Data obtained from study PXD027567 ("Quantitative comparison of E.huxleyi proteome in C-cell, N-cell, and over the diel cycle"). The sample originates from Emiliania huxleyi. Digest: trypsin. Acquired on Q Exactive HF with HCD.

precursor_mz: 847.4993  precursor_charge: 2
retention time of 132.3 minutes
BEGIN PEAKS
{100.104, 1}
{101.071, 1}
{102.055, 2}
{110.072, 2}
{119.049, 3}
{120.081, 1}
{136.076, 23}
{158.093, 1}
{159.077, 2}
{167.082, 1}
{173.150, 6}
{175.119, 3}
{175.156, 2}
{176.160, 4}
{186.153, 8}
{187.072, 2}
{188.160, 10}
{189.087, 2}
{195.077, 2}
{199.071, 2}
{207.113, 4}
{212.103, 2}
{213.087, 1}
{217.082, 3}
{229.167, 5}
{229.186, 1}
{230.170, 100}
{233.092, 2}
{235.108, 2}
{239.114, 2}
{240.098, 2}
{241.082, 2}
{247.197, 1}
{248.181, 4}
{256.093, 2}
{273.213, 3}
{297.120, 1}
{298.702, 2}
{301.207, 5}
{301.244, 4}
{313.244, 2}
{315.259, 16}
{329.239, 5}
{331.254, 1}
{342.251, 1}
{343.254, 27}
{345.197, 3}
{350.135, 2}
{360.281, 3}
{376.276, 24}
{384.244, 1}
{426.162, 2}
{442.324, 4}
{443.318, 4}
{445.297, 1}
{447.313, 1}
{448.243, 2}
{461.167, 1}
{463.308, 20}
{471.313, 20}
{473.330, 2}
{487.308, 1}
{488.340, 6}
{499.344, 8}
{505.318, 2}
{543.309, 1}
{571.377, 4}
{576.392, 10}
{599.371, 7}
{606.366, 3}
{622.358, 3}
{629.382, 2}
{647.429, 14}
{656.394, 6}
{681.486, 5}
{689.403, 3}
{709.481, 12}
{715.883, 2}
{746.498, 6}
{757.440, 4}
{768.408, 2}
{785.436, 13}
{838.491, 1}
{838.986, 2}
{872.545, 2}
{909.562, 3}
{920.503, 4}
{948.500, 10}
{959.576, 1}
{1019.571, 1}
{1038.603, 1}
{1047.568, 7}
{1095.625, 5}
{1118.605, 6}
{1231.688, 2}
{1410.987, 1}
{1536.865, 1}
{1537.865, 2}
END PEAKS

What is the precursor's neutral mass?
The calculation (m/z − 1.00728) × 2 returns 1692.984 Da.

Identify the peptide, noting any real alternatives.
* (tmt)-LQQGEYVALSK(tmt)	very high

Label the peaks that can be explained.
tag ion = 230.170 | b1 = 343.254 | y1 = 376.276 | Imm-Y = 136.076 | y2 = 463.308 | b2 = 471.313 | a1 = 315.259 | y4 = 647.429 | b5 = 785.436 | b6 = 948.500 | y3 = 576.392 | b3 = 599.371 | b7 = 1047.568 | b8 = 1118.605 | y5 = 746.498 | b4 = 656.394 | y8 = 1095.625 | a5 = 757.440 | a2 = 443.318 | a6 = 920.503 | a3 = 571.377 | y6 = 909.562 | internal GE = 187.072 | b9 = 1231.688 | Imm-E = 102.055 | internal GE-CO = 159.077 | internal GEY = 350.135 | b5-NH3 = 768.408 | p-NH3^2 = 838.986 | a7 = 1019.571 | y2-H2O = 445.297 | Imm-Q = 101.071 | y7 = 1038.603 | p-H2O^2 = 838.491

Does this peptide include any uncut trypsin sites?
No missed sites.